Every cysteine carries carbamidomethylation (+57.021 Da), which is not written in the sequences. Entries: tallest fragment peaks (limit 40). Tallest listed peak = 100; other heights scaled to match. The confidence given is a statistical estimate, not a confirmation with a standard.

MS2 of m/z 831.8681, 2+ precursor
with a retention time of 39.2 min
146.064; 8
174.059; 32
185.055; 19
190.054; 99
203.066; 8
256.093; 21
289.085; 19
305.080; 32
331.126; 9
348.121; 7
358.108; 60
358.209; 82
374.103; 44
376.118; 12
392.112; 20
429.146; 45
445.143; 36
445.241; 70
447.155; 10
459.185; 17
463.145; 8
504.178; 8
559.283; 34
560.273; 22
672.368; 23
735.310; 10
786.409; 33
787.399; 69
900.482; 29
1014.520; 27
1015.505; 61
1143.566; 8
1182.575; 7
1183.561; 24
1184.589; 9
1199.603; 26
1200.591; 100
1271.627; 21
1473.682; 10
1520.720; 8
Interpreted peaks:
* 358.209 = y3 +PNK
* 445.241 = y4 +S
* 559.283 = y5 +N
* 672.368 = y6 +L
* 786.409 = y7 +N
* 1014.520 = y9 +DI
* 1199.603 = y11 +GQ
* 1182.575 = y11-NH3
* 331.126 = int(DSAG)
Putative peptide: (+43.01)-M(+15.99)DSAGQDINLNSPNK (0.90)
Mods: carbamylation on the N-terminus and oxidation on M1
Bond coverage: 7 of 14
Protein: Tumor protein D54 (TPD52L2, O43399)
Location: 1-15
Measured neutral mass: 1661.722 Da
Order not fixed by the main ion series: M1-A4, G5-Q6, D7-I8, P13-K15

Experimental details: Source species: Homo sapiens. Peptides were generated by digestion with trypsin. The method of fragmentation was HCD.